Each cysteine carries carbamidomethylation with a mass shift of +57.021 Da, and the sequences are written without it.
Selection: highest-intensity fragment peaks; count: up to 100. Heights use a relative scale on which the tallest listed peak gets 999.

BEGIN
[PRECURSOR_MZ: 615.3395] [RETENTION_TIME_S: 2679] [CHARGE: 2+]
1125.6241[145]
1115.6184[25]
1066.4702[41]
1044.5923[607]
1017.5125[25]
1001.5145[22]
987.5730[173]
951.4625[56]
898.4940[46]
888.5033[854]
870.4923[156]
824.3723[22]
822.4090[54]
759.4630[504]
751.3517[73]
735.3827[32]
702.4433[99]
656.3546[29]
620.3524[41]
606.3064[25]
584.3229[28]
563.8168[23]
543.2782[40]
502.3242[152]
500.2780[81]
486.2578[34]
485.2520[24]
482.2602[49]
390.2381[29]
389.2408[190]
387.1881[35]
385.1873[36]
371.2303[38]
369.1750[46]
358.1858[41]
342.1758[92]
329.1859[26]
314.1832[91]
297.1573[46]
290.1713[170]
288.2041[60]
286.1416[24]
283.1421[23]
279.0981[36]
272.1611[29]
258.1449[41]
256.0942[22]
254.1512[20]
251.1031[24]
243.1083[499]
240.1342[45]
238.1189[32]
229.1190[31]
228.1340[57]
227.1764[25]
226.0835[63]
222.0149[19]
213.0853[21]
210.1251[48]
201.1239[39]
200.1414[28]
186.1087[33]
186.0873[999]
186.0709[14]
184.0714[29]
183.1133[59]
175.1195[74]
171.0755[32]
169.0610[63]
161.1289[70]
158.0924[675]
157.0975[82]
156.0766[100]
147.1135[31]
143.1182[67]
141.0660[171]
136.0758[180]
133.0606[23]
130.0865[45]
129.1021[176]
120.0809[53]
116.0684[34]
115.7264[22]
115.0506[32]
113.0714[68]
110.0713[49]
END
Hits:
  NAGVEGSLIVE[+14.0157]K (confidence 0.90)
Modifications: methylation on E11
Molecular formula: C53H92N14O19
Monoisotopic mass: 1228.6663 Da
Precursor mass error: -1.5 ppm
Bond coverage: 10 of 11
Protein: 60 kDa heat shock protein, mitochondrial (HSPD1, P10809)
Neutral mass: 1228.664 Da
Order not shown by the fragments: S7-L8
Assignments: [(186.09, "b2"), (888.50, "y8"), (158.09, "a2"), (1044.59, "y10"), (759.46, "y7"), (243.11, "b3"), (389.24, "y3"), (129.10, "y1-18"), (987.57, "y9"), (290.17, "y2"), (870.49, "y8-18"), (502.32, "y4"), (702.44, "y6"), (342.18, "b4"), (314.18, "a4"), (157.10, "int GV"), (226.08, "b3-17"), (169.06, "b2-17"), (183.11, "int SL-18"), (228.13, "int AGV"), (130.09, "y1-17"), (240.13, "int GSL-18"), (258.14, "int GSL"), (201.12, "int SL"), (371.23, "y3-18"), (387.19, "int EGSL"), (147.11, "y1"), (229.12, "int VE"), (272.16, "y2-18"), (227.18, "int LI"), (1115.62, "y11"), (286.14, "int GVE")]

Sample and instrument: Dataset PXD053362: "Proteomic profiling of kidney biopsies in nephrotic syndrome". The biological source of the sample is Homo sapiens. Sample details: material: laser-microdissected kidney biopsy tissue (FFPE); clinical group: idiopathic nephrotic syndrome. Peptides were produced with trypsin as the protease. The spectra come from Orbitrap Exploris 480, and fragmentation was by HCD.